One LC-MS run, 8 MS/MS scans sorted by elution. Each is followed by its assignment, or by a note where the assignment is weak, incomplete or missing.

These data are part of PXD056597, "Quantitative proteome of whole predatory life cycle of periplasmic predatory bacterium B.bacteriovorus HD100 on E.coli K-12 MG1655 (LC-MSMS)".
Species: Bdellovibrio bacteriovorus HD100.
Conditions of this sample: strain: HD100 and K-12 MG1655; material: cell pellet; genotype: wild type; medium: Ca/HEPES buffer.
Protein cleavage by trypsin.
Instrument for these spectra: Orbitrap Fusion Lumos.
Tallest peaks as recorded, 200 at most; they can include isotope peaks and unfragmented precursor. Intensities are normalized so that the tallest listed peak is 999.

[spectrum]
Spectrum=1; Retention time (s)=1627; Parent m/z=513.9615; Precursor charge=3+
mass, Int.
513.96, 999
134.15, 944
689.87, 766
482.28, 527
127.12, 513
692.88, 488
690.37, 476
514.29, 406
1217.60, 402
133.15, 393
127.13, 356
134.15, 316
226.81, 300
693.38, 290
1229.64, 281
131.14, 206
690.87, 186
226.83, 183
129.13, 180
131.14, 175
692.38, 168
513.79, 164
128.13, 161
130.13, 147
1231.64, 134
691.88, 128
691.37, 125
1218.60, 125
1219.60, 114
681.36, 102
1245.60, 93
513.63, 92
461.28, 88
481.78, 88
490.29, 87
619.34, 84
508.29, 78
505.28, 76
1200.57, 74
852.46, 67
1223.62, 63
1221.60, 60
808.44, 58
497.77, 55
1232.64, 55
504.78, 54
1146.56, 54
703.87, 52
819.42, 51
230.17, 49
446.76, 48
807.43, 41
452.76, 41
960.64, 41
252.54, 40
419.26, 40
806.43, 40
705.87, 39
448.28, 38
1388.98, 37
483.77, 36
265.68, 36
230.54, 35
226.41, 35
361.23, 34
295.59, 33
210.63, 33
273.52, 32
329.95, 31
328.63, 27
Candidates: {"(tmtpro)-NAEAEK(tmtpro)NR": "40%"}
Peak labels: 513.96 [parent 3+], 134.15 [reporter ion], 127.12 [reporter ion], 514.29 [parent 3+ iso1], 133.15 [reporter ion], 127.13 [reporter ion], 134.15 [reporter ion], 131.14 [reporter ion], 129.13 [reporter ion], 131.14 [reporter ion], 128.13 [reporter ion], 130.13 [reporter ion], 461.28 [y5 2+], 490.29 [b2], 619.34 [b3], 508.29 [parent-NH3 3+], 819.42 [b5], 452.76 [y5-NH3 2+], 419.26 [b1], 361.23 [y3 2+]

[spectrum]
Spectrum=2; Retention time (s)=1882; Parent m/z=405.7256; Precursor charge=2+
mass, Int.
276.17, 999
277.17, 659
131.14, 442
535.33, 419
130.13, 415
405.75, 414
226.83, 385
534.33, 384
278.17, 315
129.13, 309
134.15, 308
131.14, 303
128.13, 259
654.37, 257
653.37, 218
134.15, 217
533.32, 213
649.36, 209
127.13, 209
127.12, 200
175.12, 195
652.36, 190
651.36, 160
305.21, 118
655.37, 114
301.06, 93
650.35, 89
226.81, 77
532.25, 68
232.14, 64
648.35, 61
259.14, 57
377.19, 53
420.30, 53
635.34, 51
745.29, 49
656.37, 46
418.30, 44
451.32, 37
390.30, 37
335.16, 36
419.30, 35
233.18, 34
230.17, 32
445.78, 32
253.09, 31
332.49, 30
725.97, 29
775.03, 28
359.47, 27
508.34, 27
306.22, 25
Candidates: unknown

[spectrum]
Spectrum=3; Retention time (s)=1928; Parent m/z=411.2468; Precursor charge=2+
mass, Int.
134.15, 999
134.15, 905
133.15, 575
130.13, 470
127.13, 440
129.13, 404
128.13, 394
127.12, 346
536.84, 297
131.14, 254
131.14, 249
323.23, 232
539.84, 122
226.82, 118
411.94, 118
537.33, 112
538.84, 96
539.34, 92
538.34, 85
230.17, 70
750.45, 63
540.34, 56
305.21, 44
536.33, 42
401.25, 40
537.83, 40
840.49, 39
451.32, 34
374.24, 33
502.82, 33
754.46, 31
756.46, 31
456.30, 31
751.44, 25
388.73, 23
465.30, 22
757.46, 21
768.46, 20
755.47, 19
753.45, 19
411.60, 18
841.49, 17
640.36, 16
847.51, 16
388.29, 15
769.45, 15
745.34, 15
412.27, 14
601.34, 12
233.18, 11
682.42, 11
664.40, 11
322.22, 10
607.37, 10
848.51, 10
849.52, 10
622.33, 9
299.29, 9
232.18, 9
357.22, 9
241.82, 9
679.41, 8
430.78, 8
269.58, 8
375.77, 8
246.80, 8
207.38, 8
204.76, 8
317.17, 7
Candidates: unknown

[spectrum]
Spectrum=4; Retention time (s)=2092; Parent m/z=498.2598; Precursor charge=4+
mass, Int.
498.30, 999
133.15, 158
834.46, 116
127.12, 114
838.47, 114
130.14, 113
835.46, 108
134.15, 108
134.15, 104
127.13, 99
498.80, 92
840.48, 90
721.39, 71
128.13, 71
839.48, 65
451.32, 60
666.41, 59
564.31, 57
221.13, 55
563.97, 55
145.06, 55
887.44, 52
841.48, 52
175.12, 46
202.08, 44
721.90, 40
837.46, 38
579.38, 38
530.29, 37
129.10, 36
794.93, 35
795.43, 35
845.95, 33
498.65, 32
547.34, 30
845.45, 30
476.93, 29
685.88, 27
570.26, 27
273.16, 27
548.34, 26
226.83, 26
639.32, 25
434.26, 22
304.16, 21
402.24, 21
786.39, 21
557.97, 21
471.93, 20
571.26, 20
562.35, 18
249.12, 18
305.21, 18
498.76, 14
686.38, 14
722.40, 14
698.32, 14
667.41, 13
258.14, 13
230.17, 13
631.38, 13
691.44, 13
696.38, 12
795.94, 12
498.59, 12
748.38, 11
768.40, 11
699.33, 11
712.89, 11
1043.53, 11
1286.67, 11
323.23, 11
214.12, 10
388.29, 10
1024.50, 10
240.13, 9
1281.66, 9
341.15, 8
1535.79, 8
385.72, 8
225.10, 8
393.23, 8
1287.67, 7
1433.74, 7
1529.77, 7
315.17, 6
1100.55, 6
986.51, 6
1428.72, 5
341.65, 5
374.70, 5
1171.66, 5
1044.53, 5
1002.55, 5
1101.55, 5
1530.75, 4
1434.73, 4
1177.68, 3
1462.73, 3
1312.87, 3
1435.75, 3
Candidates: no reliable match

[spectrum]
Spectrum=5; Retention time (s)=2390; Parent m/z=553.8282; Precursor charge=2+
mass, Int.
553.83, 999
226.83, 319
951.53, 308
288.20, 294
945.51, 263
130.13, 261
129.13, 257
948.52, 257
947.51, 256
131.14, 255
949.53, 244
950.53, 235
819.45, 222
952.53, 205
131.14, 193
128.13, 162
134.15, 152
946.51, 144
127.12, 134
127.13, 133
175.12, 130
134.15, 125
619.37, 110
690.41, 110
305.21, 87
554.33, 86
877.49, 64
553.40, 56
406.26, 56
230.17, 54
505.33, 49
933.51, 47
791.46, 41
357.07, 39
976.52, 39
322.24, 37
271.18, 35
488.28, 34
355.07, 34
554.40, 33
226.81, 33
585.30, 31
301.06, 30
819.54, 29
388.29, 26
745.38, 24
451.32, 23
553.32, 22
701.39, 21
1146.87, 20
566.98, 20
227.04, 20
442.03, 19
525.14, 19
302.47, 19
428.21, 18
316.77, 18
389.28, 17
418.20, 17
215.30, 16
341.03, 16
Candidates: {"(tmtpro)-TVNAEIR": "90%"}
Peak labels: 553.83 [parent 2+], 288.20 [y2], 130.13 [reporter ion], 129.13 [reporter ion], 131.14 [reporter ion], 819.45 [b5], 131.14 [reporter ion], 128.13 [reporter ion], 134.15 [reporter ion], 127.12 [reporter ion], 127.13 [reporter ion], 175.12 [y1], 134.15 [reporter ion], 619.37 [b3], 690.41 [b4], 305.21 [intact tag], 554.33 [parent 2+ iso1], 406.26 [b1], 505.33 [b2], 791.46 [a5], 271.18 [y2-NH3], 488.28 [y4], 585.30 [y5-NH3], 701.39 [y6], 428.21 [internal NAEI]

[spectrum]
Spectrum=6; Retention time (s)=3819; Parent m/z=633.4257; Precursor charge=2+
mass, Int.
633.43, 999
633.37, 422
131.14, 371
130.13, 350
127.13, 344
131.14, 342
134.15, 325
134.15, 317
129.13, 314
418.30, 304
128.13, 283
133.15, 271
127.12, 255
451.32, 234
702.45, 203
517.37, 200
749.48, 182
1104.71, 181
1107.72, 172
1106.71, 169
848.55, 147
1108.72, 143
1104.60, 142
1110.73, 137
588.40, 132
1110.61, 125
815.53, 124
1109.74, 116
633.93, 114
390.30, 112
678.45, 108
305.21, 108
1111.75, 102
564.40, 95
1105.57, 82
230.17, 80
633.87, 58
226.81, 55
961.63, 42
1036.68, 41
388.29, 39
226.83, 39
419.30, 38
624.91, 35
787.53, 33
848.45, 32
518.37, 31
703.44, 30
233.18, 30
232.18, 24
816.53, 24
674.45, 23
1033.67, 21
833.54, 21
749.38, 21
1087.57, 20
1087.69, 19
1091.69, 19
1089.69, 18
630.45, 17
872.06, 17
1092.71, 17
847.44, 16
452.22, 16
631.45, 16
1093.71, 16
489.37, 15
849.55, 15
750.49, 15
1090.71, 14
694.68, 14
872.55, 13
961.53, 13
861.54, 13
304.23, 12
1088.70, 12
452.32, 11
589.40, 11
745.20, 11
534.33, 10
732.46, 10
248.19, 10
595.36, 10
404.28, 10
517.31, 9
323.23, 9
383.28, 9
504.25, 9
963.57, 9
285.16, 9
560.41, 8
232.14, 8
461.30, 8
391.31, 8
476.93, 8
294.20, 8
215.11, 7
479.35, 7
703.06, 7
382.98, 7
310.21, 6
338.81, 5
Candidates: {"(tmtpro)-IVAGGLK(tmtpro)": "60%"}
Peak labels: 633.43 [parent 2+], 131.14 [reporter ion], 130.13 [reporter ion], 127.13 [reporter ion], 131.14 [reporter ion], 134.15 [reporter ion], 134.15 [reporter ion], 129.13 [reporter ion], 418.30 [b1], 128.13 [reporter ion], 133.15 [reporter ion], 127.12 [reporter ion], 451.32 [y1], 702.45 [b5], 517.37 [b2], 749.48 [y5], 848.55 [y6], 588.40 [b3], 815.53 [b6], 633.93 [parent 2+ iso1], 390.30 [a1], 678.45 [y4], 305.21 [intact tag], 564.40 [y2], 419.30 [b1 iso1], 624.91 [parent-NH3 2+], 787.53 [a6], 518.37 [b2 iso1], 816.53 [b6 iso1], 674.45 [a5], 489.37 [a2], 849.55 [y6 iso1], 750.49 [y5 iso1], 452.32 [y1 iso1], 589.40 [b3 iso1], 732.46 [y5-NH3], 285.16 [internal VAGG], 560.41 [a3], 391.31 [a1 iso1]

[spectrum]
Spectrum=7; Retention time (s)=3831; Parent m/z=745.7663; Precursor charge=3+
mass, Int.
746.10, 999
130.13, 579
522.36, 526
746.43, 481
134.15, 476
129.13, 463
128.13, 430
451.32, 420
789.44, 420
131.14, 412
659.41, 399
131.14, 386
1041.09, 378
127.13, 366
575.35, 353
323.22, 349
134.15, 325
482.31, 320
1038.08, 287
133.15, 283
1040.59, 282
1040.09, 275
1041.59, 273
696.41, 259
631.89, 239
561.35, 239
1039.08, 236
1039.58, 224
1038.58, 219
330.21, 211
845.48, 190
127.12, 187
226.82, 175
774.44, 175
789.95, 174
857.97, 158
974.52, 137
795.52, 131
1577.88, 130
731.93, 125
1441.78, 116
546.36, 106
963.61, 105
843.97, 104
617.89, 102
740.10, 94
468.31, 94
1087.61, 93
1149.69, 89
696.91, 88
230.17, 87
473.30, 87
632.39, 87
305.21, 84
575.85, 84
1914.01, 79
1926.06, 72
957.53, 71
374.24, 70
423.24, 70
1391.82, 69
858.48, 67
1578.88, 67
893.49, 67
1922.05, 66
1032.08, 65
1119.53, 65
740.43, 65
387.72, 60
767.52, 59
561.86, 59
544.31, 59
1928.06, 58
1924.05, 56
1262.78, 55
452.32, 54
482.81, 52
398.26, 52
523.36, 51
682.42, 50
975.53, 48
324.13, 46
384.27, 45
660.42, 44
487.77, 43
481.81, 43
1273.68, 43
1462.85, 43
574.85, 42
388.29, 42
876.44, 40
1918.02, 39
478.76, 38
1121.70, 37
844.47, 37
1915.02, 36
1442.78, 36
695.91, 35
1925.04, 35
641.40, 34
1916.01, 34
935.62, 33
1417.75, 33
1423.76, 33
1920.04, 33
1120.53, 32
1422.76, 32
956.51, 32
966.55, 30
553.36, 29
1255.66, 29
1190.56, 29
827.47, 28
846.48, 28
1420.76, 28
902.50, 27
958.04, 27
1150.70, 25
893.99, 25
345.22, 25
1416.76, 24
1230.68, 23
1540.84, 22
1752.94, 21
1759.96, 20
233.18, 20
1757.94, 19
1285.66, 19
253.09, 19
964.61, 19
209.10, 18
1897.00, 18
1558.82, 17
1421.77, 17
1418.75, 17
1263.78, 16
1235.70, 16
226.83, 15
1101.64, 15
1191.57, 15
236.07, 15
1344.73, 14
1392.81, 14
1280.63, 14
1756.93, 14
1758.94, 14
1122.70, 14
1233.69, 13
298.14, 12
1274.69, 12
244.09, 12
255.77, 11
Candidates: no confident match

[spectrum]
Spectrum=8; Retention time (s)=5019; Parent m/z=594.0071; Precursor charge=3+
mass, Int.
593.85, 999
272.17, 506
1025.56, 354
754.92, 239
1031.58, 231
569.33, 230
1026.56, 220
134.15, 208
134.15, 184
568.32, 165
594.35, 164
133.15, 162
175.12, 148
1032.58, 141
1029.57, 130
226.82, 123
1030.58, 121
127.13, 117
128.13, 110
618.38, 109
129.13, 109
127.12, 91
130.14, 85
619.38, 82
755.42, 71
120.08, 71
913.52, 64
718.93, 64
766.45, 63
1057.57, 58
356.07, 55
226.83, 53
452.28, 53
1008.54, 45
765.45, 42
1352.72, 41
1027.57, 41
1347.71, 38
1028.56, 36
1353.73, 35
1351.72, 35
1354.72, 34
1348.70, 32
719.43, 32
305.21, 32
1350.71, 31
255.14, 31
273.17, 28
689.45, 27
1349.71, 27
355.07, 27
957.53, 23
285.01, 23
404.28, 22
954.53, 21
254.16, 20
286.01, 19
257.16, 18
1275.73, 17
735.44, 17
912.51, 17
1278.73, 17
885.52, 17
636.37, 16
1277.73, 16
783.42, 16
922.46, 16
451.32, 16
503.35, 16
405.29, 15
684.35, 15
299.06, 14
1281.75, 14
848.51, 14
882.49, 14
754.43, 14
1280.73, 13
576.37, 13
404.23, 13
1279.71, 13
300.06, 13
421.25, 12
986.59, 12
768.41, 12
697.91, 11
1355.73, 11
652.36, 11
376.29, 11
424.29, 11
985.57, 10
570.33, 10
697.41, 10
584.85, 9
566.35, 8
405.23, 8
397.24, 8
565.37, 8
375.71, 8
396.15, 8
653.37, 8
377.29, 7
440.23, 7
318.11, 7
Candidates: {"(tmtpro)-FPSVLFLERDPR": "85%"}
Peak labels: 272.17 [y2], 754.92 [b10 2+], 134.15 [reporter ion], 134.15 [reporter ion], 133.15 [reporter ion], 175.12 [y1], 127.13 [reporter ion], 128.13 [reporter ion], 129.13 [reporter ion], 127.12 [reporter ion], 130.14 [reporter ion], 755.42 [b10 2+ iso1], 120.08 [immonium F], 452.28 [b1], 305.21 [intact tag], 255.14 [y2-NH3], 273.17 [y2 iso1], 254.16 [y2-H2O], 735.44 [b4], 636.37 [b3], 848.51 [b5], 768.41 [y6-NH3], 697.91 [b9 2+ iso1], 424.29 [a1], 697.41 [b9 2+], 397.24 [internal PSVL]
Probably co-isolated: (tmtpro)-VVDFFVR (2+, m/z 593.35): 421.25 [y3], 503.35 [b2], 568.32 [y4], 618.38 [b3], 765.45 [b4], 912.51 [b5]